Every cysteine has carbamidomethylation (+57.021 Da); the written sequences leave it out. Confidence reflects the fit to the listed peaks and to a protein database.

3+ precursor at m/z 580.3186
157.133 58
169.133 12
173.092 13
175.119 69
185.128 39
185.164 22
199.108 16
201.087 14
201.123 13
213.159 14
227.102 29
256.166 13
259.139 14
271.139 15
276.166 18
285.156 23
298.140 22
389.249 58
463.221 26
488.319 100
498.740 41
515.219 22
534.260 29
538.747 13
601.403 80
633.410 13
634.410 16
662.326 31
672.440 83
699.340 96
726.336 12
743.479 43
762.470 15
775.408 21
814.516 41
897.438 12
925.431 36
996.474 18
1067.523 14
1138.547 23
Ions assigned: {"a2": 157.133, "EA-28 internal": 173.092, "y1": 175.119, "b2": 185.128, "LV-28 internal": 185.164, "PE-28 internal": 199.108, "EA internal": 201.087, "LV internal": 213.159, "PE internal": 227.102, "AAL internal": 256.166, "y2-17": 259.139, "y2": 276.166, "PEA internal": 298.140, "y3": 389.249, "b8^2+": 463.221, "y4": 488.319, "b9^2+": 498.740, "NRED internal": 515.219, "b10^2+": 534.260, "y5": 601.403, "y6": 672.440, "b6": 699.340, "y7": 743.479, "y8": 814.516, "a8": 897.438, "b8": 925.431, "b9": 996.474, "b11": 1138.547}
Candidates:
1. ALNREDPEAAALVLTR [near certain]
PTMs: none
Monoisotopic mass: 1737.9373 Da
Error: -1.9 ppm
Cleavages seen: 10 of 15
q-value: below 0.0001

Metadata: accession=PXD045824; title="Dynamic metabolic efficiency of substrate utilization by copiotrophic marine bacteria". Species in the dataset: Alteromonas macleodii and Ruegeria pomeroyi DSS-3. The digestion used trypsin. Instrument of acquisition: Orbitrap Fusion.